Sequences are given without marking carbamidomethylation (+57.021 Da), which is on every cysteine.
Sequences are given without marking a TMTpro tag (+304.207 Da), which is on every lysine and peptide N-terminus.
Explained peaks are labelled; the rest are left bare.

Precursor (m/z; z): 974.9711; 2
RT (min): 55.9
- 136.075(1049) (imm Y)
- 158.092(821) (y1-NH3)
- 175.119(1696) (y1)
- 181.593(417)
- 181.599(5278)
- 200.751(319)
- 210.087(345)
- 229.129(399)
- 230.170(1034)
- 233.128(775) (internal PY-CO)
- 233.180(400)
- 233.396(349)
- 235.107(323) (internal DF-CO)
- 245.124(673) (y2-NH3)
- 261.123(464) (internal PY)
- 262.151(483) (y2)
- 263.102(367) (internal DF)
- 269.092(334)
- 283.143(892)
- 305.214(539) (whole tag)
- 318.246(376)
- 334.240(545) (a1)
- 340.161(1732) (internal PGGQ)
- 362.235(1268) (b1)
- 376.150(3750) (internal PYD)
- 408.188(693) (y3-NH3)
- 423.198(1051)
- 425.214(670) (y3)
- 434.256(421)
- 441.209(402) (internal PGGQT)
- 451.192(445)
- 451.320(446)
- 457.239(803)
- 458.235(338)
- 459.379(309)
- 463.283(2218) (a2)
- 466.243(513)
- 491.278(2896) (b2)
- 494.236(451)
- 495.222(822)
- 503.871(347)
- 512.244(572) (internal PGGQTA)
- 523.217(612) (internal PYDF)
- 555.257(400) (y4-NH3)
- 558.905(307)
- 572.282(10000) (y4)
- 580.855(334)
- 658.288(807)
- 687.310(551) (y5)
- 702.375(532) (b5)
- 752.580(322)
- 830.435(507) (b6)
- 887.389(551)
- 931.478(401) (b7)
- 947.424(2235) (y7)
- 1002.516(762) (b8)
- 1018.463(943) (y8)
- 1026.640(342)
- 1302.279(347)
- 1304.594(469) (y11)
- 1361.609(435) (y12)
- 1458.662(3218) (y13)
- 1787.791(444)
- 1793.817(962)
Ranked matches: {"GEPGGQTAPYDFYSR": "99%"}
Bonds covered: 13 of 14
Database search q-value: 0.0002
Source protein: Phenazine biosynthesis-like domain-containing protein 1 (Pbld1, Q9DCG6)
Position in protein: 202-216
Measured neutral mass: 1947.928 Da

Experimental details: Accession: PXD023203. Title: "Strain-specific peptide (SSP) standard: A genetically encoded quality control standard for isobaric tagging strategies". The sample was sourced from Mus musculus. Conditions of this sample: material: liver; mixed channels: liver from 8 mouse strains (129S1/SvImJ, A/J, C57BL/6J, CAST/EiJ, NOD/ShiLtJ, NZO/HlLtJ, PWK/PhJ, WSB/EiJ). The digest was prepared with trypsin. Acquisition: HCD on Orbitrap Eclipse.